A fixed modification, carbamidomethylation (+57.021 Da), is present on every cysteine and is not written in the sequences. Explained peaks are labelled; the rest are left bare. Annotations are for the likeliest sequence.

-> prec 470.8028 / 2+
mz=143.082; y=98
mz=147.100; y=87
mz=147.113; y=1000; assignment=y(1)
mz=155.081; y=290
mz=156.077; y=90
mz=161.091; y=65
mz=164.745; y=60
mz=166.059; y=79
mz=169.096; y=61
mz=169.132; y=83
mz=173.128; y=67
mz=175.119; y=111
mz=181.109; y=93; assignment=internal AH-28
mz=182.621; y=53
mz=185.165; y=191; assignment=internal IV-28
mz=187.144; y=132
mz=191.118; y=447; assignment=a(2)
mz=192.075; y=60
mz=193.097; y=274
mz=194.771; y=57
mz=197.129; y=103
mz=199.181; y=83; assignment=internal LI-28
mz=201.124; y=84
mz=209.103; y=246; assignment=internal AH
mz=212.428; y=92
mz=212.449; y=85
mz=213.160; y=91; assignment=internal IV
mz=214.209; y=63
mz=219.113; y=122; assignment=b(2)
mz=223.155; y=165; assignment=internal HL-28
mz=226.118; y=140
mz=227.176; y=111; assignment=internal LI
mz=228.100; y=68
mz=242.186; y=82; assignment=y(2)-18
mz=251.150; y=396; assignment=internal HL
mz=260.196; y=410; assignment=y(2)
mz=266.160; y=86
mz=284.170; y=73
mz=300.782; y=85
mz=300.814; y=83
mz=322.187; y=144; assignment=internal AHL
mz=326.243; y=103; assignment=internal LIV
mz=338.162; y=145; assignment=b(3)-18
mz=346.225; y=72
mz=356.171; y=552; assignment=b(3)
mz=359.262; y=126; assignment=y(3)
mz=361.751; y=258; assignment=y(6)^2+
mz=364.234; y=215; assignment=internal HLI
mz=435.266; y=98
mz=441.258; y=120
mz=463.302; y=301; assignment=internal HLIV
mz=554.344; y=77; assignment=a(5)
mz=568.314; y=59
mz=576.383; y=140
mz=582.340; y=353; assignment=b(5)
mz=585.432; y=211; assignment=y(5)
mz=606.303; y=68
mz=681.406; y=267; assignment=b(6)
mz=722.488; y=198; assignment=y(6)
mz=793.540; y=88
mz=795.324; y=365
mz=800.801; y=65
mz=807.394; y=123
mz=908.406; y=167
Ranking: {"FAHLIVLK": "secure"}
Modified residues: none
Molecular formula: C47H77N11O9
Theoretical neutral mass: 939.5906 Da
Precursor mass error: +0.5 ppm
Share of listed intensity explained: 62%
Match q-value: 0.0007
From protein: Alpha-1-acid glycoprotein (Orm1, P02764)
Position in protein: 117-124
Observed mass: 939.591 Da
Specificity: one end was not made by the enzyme
Order taken from the database: F1-A2

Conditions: The sample analysed here came from Rattus norvegicus. The sample: strain: Sprague-Dawley; material: liver; treatment: none (standard diet alone); dose: 0 mg/kg body weight; medium: standard diet; time: 12 weeks. The digestion used trypsin. MS instrument: Q Exactive | fragmentation: HCD.